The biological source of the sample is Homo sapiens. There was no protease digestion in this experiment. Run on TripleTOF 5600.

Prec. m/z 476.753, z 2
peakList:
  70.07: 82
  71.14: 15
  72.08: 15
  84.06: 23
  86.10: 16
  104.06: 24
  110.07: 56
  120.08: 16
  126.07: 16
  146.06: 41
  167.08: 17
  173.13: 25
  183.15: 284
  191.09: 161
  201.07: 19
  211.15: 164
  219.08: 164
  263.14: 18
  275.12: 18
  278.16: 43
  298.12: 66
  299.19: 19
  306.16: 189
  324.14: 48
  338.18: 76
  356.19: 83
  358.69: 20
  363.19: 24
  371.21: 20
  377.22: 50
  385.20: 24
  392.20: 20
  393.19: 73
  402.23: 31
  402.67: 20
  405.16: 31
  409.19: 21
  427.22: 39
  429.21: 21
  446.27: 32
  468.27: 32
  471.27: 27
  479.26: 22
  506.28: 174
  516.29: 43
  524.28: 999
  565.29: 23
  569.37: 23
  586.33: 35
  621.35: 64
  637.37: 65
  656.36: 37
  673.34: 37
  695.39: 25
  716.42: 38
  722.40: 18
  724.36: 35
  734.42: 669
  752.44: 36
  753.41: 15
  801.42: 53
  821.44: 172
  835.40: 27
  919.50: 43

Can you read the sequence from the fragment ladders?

A precursor at m/z 476.753 with charge 2+ means a neutral mass of 951.491 Da.

The y-ion series, read from the C-terminus, with a start of 19.018 (water plus a proton):
y? 356.19: +337.17 = an unresolved gap
y? 427.22: +71.03 = A
y? 524.28: +97.06 = P
y? 637.37: +113.09 = L/I
y? 734.42: +97.05 = P
y? 821.44: +87.02 = S
How far from the last y ion to MH+? 131.06 = M

We read the b series from the N-terminus, starting from a proton (1.007):
b2 219.08: +218.07 = perhaps A + M(+15.99), or M + S (order unknown)
b4 429.21: +210.13 = perhaps L/I + P (order unknown)

The steps fix MSPLPA[337.17], where a mass stands for residues that they leave open. I and L are not distinguished.

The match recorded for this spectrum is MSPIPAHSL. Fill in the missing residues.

The gap of 337.17 is HSL, calculated 337.175.
The peptide's calculated mass is 951.485 Da.

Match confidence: confident
Fragment annotation: imm L/I (86.10), imm M (104.06), imm H (110.07), internal PI-CO (183.15), a2 (191.09), b2-H2O (201.07), internal PI (211.15), b2 (219.08), b3-H2O (298.12), internal PAH (306.16), y3-H2O (338.18), y3 (356.19), internal PAHS (393.19), y8-H2O++ (402.23), y4 (427.22), b4 (429.21), y5-H2O (506.28), internal PIPAH (516.29), y5 (524.28), y6 (637.37), y7-H2O (716.42), y7 (734.42), y8 (821.44)